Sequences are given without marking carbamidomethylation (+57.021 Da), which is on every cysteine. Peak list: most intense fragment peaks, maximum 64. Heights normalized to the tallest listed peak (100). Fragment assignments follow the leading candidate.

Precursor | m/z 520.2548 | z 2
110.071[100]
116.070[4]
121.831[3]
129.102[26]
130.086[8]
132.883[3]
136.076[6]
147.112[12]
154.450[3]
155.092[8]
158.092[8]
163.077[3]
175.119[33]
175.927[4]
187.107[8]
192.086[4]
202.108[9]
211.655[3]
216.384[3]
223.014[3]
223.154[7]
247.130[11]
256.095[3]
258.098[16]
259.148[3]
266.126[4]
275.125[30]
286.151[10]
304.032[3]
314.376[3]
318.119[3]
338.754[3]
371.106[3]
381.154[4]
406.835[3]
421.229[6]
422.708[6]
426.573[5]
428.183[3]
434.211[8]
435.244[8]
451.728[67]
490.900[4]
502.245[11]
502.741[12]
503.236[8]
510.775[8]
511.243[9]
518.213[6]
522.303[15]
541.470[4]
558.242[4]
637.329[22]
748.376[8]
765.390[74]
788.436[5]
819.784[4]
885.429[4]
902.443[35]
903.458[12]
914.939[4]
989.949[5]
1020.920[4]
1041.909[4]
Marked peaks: 175.119 [y1 +R] | 522.303 [y4 +AYI] | 637.329 [y5 +D] | 765.390 [y6 +Q] | 902.443 [y7 +H] | 451.728 [y7^2] | 275.125 [b2 +HH] | 518.213 [b4 +QD] | 158.092 [y1-NH3] | 885.429 [y7-NH3] | 247.130 [a2] | 266.126 [HQ internal] | 381.154 [HQD internal] | 110.071 [immonium H] | 136.076 [immonium Y]
ID: HHQDAYIR - secure, 99%
Precursor error: -4.3 ppm | Share of listed intensity explained: 58% | Backbone bonds with an ion: 5 of 7 | From protein: Engulfment and cell motility protein 1 (ELMO1, Q92556) | Protein's organism: Homo sapiens | Order not fixed by the main ion series: A5-I7

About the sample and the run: Taxon: Homo sapiens. Digested with trypsin. Precursor fragmentation: HCD.